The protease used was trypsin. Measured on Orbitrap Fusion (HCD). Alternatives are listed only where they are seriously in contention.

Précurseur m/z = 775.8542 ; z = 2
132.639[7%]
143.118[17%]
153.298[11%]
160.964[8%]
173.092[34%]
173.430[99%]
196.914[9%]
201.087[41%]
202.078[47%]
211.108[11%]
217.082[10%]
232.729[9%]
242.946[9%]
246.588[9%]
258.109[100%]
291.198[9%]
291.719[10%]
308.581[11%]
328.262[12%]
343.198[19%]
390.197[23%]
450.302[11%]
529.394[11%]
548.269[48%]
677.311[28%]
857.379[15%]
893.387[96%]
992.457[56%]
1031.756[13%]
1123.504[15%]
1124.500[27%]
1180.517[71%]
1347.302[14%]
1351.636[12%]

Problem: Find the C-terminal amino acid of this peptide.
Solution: Lysine (K)

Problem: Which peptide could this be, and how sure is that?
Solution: {"AEGLGMVSEEGTNEK": 0.99}

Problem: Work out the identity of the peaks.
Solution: a2 173.092 | b2 201.087 | SE internal 217.082 | b3 258.109 | y3 390.197 | y5 548.269 | y6 677.311 | y8 893.387 | y9 992.457 | y10 1123.504 | y11 1180.517

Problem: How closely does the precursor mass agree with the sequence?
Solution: Compared with the calculated m/z (775.8538), the error amounts to +0.5 ppm.